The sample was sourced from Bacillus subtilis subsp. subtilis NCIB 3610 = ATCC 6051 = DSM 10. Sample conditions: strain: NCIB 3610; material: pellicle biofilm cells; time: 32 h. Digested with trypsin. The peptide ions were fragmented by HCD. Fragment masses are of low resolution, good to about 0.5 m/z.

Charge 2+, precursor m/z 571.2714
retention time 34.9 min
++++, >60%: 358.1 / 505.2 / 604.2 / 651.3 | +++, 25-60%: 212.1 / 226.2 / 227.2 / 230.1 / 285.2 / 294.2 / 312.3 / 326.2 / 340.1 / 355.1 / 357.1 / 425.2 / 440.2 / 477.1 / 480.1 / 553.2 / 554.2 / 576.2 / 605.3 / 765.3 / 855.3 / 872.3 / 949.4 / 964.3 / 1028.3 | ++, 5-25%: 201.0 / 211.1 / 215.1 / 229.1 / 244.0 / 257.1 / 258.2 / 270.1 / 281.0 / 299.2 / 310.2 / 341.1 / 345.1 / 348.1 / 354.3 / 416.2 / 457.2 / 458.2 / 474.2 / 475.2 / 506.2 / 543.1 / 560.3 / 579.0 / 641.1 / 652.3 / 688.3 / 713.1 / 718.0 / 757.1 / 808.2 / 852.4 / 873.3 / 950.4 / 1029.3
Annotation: 270.1 [b3]; 294.2 [y2]; 480.1 [y3]; 757.1 [y5]; 872.3 [y6]; 873.3 [y6 isotope]; 1028.3 [y8]; 1029.3 [y8 isotope]
Peptide: LGVDNYWM(ox)K 90%
Calculated monoisotopic mass: 1140.5274 Da
Precursor mass error: +0.8 ppm
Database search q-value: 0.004
Protein's organism: Bacillus subtilis
Measured neutral mass: 1140.528 Da
Stretches of unproven order: G2-V3, N5-Y6, M8-K9